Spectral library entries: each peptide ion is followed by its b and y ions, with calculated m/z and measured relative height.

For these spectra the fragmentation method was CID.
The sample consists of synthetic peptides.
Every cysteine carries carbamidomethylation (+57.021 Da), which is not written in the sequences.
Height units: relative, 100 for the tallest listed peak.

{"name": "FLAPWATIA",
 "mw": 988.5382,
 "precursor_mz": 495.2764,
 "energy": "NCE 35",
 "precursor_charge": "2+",
 "mz": [203.1390, 261.1598, 304.1867, 332.1969, 375.2238, 429.2496, 561.3031, 615.3289, 658.3559, 686.3661, 729.3930, 787.4138, 900.4978],
 "intensity": [6, 100, 44, 56, 12, 37, 6, 94, 62, 94, 44, 44, 25],
 "ann": ["y2", "b2", "y3", "b3", "y4", "b4", "y5", "b5", "y6", "b6", "y7", "b7", "b8"]}

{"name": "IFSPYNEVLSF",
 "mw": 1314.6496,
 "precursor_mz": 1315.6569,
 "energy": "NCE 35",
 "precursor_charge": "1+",
 "mz": [445.2445, 608.3079, 708.3563, 722.3508, 851.3934, 871.4196, 950.4618, 968.4724, 1055.5044, 1063.5459, 1150.5779, 1202.5729],
 "intensity": [2, 3, 4, 7, 22, 3, 94, 64, 43, 100, 54, 1],
 "ann": ["b4", "b5", "y6", "b6", "b7", "y7", "b8", "y8", "y9", "b9", "b10", "y10"]}

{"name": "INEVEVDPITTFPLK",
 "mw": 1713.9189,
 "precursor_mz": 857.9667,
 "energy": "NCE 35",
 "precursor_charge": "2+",
 "mz": [357.2496, 410.2524, 456.2453, 504.3181, 585.2878, 605.3657, 630.3477, 684.3563, 706.4134, 744.4033, 799.3832, 801.4247, 819.4974, 896.4360, 916.5502, 1009.5201, 1031.5771, 1110.5677, 1130.6456, 1211.6154, 1259.6882, 1358.7566, 1455.7366, 1568.8207],
 "intensity": [26, 14, 15, 12, 16, 9, 2, 19, 16, 5, 22, 12, 6, 2, 54, 9, 100, 5, 72, 6, 91, 26, 2, 3],
 "ann": ["y3", "y7(2+)", "b4", "y4", "b5", "y5", "y11(2+)", "b6", "y6", "y13(2+)", "b7", "y14(2+)", "y7", "b8", "y8", "b9", "y9", "b10", "y10", "b11", "y11", "y12", "b13", "b14"]}

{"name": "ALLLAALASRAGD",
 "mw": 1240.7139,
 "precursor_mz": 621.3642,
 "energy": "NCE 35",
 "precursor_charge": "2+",
 "mz": [191.0663, 262.1034, 298.2125, 411.2966, 418.2045, 472.7616, 482.3337, 490.8162, 505.2365, 526.3348, 529.3036, 553.3708, 554.8455, 576.2736, 666.4549, 689.3577, 737.4920, 760.3948, 824.5240, 831.4319, 944.5160, 980.6251, 1051.6622, 1057.6000, 1108.6837],
 "intensity": [3, 6, 4, 3, 63, 1, 8, 7, 100, 10, 2, 18, 26, 37, 30, 13, 82, 13, 50, 10, 3, 22, 15, 2, 2],
 "ann": ["y2", "y3", "b3", "b4", "y4", "y10(2+)", "b5", "b10(2+)", "y5", "b11(2+)", "y11(2+)", "b6", "b12(2+)", "y6", "b7", "y7", "b8", "y8", "b9", "y9", "y10", "b10", "b11", "y11", "b12"]}